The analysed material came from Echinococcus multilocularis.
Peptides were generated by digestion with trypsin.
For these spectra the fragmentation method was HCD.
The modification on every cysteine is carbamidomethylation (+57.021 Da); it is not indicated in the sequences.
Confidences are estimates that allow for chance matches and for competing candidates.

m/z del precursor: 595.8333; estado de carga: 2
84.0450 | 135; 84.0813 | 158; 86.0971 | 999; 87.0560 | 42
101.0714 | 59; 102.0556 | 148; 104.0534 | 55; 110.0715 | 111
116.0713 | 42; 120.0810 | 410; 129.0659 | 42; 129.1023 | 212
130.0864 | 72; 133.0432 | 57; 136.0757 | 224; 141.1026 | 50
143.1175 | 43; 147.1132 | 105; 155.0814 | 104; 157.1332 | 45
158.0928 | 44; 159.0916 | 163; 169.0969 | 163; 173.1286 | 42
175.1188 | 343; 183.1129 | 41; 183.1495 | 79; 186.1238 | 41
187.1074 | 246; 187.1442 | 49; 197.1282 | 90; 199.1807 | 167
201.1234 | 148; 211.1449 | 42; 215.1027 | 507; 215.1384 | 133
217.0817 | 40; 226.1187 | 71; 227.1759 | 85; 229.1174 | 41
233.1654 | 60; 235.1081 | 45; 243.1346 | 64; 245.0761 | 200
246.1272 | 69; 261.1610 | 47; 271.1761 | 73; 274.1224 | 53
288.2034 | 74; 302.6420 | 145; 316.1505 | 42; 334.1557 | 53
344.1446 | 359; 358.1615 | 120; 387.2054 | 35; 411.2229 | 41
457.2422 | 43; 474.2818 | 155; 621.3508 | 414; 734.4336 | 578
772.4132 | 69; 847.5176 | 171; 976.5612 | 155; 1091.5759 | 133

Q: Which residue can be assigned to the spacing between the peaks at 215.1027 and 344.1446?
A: Taking the difference yields 129.0419, in agreement with glutamate (E), residue mass 129.0426.

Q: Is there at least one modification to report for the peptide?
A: None to report.

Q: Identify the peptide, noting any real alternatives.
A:
1. VDEILFWIR: 99%

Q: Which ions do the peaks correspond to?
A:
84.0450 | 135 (imm. E-H2O); 84.0813 | 158 (n/a); 86.0971 | 999 (imm. L/I); 87.0560 | 42 (n/a)
101.0714 | 59 (n/a); 102.0556 | 148 (imm. E); 104.0534 | 55 (n/a); 110.0715 | 111 (n/a)
116.0713 | 42 (n/a); 120.0810 | 410 (imm. F); 129.0659 | 42 (n/a); 129.1023 | 212 (n/a)
130.0864 | 72 (n/a); 133.0432 | 57 (n/a); 136.0757 | 224 (n/a); 141.1026 | 50 (n/a)
143.1175 | 43 (n/a); 147.1132 | 105 (n/a); 155.0814 | 104 (n/a); 157.1332 | 45 (n/a)
158.0928 | 44 (y_1-NH3); 159.0916 | 163 (imm. W); 169.0969 | 163 (n/a); 173.1286 | 42 (n/a)
175.1188 | 343 (y_1); 183.1129 | 41 (n/a); 183.1495 | 79 (n/a); 186.1238 | 41 (n/a)
187.1074 | 246 (a_2); 187.1442 | 49 (n/a); 197.1282 | 90 (n/a); 199.1807 | 167 (internal IL-CO)
201.1234 | 148 (n/a); 211.1449 | 42 (n/a); 215.1027 | 507 (b_2); 215.1384 | 133 (internal EI-CO)
217.0817 | 40 (internal DE-CO); 226.1187 | 71 (n/a); 227.1759 | 85 (internal IL); 229.1174 | 41 (n/a)
233.1654 | 60 (internal LF-CO); 235.1081 | 45 (n/a); 243.1346 | 64 (internal EI); 245.0761 | 200 (internal DE)
246.1272 | 69 (n/a); 261.1610 | 47 (internal LF); 271.1761 | 73 (y_2-NH3); 274.1224 | 53 (n/a)
288.2034 | 74 (y_2); 302.6420 | 145 (n/a); 316.1505 | 42 (a_3); 334.1557 | 53 (internal FW)
344.1446 | 359 (b_3); 358.1615 | 120 (internal DEI); 387.2054 | 35 (n/a); 411.2229 | 41 (n/a)
457.2422 | 43 (n/a); 474.2818 | 155 (y_3); 621.3508 | 414 (y_4); 734.4336 | 578 (y_5)
772.4132 | 69 (n/a); 847.5176 | 171 (y_6); 976.5612 | 155 (y_7); 1091.5759 | 133 (n/a)

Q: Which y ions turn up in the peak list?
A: y1, y2, y3, y4, y5, y6 and y7.